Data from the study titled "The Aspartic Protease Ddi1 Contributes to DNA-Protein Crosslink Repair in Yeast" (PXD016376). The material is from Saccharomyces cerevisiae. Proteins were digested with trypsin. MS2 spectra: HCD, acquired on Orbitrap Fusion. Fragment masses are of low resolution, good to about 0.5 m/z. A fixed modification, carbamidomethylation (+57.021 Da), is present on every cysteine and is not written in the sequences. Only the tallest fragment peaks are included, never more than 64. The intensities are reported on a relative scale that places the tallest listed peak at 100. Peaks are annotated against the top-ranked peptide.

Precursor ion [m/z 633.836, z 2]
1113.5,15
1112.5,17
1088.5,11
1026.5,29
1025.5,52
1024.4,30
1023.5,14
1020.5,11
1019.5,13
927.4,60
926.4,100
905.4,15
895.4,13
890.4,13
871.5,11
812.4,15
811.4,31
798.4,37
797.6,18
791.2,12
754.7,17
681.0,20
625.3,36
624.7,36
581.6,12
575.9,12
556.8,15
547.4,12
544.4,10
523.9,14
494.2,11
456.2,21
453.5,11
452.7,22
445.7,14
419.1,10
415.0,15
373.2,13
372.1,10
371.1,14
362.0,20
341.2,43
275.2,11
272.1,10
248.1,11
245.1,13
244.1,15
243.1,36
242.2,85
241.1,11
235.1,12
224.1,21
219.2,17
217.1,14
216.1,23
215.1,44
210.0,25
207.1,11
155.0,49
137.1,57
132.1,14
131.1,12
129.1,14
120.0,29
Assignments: 137.1: y1-18 | 155.0: y1 | 242.2: y2 | 341.2: y3 | 456.2: y4 | 494.2: b4 | 625.3: parent-18(2+) | 811.4: b7 | 812.4: b7 13C | 926.4: b8 | 927.4: b8 13C | 1025.5: b9 | 1026.5: b9 13C | 1112.5: b10
Likeliest peptide: R[Label:13C(6)15N(4)]DVLTTDDVSK[Label:13C(6)15N(2)] - confident
Molecular formula: C39[13C]12H89N9[15N]6O21
Calculated monoisotopic mass: 1265.6582 Da
Intensity explained: 42%
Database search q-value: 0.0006
Protein match: SAGA complex/transcription factor TFIID complex subunit TAF6 (TAF6, P53040)
Location: 61-71
Stretches of unproven order: R1-L4, T5-D7